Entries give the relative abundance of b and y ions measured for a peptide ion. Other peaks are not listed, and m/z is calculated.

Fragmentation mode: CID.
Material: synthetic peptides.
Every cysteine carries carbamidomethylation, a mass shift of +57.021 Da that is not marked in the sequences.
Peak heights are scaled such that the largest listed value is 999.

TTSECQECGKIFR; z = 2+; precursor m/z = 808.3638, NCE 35
290.135	10	b3
322.187	170	y2
419.177	20	b4
435.271	270	y3
519.263	10	y8^2
563.366	60	y4
579.208	10	b5
591.232	20	b10^2
599.279	350	y9^2
620.388	220	y5
663.800	160	y10^2
707.266	999	b6
757.840	200	y12^2
780.419	460	y6
836.309	50	b7
909.461	320	y7
996.340	20	b8
1037.520	260	y8
1053.361	10	b9
1181.456	90	b10
1197.550	250	y9
1294.540	130	b11
1326.593	50	y10
1413.625	100	y11
1441.609	70	b12

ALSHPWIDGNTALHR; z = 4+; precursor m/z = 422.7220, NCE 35
185.128	40	b2
384.709	20	y7^2
409.219	20	b4
442.223	20	y8^2
496.299	100	y4
501.920	999	y13^3
539.615	100	y14^3
640.331	90	y11^2

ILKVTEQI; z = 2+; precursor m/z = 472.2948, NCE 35
227.175	400	b2
227.673	100	b4^2
260.160	178	y2
342.718	33	b6^2
355.270	89	b3
359.211	155	y6^2
389.203	111	y3
406.747	955	b7^2
415.753	999	y7^2
454.339	599	b4
490.251	44	y4
555.386	155	b5
589.319	166	y5
684.429	233	b6
717.414	555	y6
812.488	555	b7
830.498	111	y7

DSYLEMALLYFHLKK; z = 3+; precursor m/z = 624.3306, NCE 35
203.066	40	b2
366.130	40	b3
418.245	10	y6^2
474.787	20	y7^2
479.214	30	b4
531.329	20	y8^2
566.847	50	y9^2
608.256	20	b5
632.368	100	y10^2
696.889	440	y11^2
753.431	669	y12^2
835.482	999	y6
878.479	20	y14^2

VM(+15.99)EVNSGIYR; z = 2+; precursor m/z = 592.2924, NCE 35
175.119	40	y1
247.111	310	b2
338.182	280	y2
376.154	290	b3
451.266	50	y3
469.241	20	y8^2
475.222	250	b4
508.288	200	y4
542.758	430	y9^2
676.297	50	b6
709.363	689	y6
733.319	20	b7
808.431	340	y7
846.403	80	b8
937.474	999	y8
1009.466	50	b9
1084.509	10	y9

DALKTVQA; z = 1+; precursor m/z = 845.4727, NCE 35
300.155	120	b3
317.182	20	y3
418.230	20	y4
428.250	160	b4
529.298	440	b5
546.325	240	y5
628.366	999	b6
659.409	200	y6
730.446	220	y7
756.425	629	b7

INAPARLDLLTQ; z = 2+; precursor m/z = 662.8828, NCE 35
228.134	50	b2
248.124	320	y2
299.171	70	b3
361.208	100	y3
465.274	10	y8^2
467.261	40	b5
474.292	60	y4
482.782	50	b9^2
513.801	90	y9^2
539.324	90	b10^2
549.319	190	y10^2
589.319	420	y5
606.341	80	y11^2
623.362	50	b6
702.403	20	y6
736.446	60	b7
851.473	180	b8
858.504	50	y7
929.541	20	y8
964.557	340	b9
1026.594	260	y9
1077.641	999	b10
1097.631	90	y10
1178.689	500	b11
1211.674	20	y11

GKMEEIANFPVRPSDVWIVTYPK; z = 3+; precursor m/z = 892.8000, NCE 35
288.128	10	b5^2
317.164	40	b3
344.670	20	b6^2
360.718	10	y6^2
380.189	20	b7^2
407.229	40	y3
446.207	50	b4
453.758	30	y7^2
503.292	40	y8^2
508.277	60	y4
510.745	30	b9^2
559.271	40	b10^2
560.805	10	y9^2
575.249	60	b5
604.322	30	y10^2
607.345	50	y5
608.805	50	b11^2
652.848	80	y11^2
686.856	70	b12^2
688.333	140	b6
720.429	40	y6
730.898	80	y12^2
735.382	40	b13^2
759.371	90	b7
778.898	90	b14^2
780.433	180	y13^2
828.959	310	y14^2
836.412	160	b15^2
873.413	100	b8
885.946	20	b16^2
902.493	90	y15^2
906.508	40	y7
959.515	270	y16^2
978.985	120	b17^2
995.033	649	y17^2
1005.577	140	y8
1020.482	130	b9
1035.527	130	b18^2
1051.575	480	y18^2
1085.062	60	b19^2
1116.097	170	y19^2
1117.535	140	b10
1120.604	30	y9
1135.586	90	b20^2
1180.618	599	y20^2
1207.636	40	y10
1216.603	100	b11
1246.138	999	y21^2
1265.644	30	b22^2
1304.688	70	y11
1310.186	20	y22^2
1372.704	10	b12
1469.757	10	b13

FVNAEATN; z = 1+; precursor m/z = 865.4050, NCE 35
361.187	40	b3
432.224	70	b4
434.188	60	y4
505.225	60	y5
561.267	370	b5
619.268	140	y6
632.304	579	b6
718.337	20	y7
733.352	999	b7

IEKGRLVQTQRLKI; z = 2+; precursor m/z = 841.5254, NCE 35
513.309	16	b9^2
584.352	48	b5
655.389	317	b11^2
656.415	95	y11^2
697.436	32	b6
711.931	349	b12^2
720.462	999	y12^2
758.488	32	y6
775.978	904	b13^2
784.983	602	y13^2
796.504	127	b7
886.547	48	y7
924.562	16	b8
985.615	48	y8
1098.699	95	y9
1153.669	16	b10

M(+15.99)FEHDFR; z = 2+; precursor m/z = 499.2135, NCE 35
175.119	30	y1
287.640	30	y4^2
295.111	70	b2
322.187	999	y2
352.162	20	y5^2
424.154	80	b3
425.696	30	y6^2
437.214	70	y3
561.213	30	b4
574.273	170	y4
676.240	729	b5
703.316	170	y5
823.308	20	b6
850.384	30	y6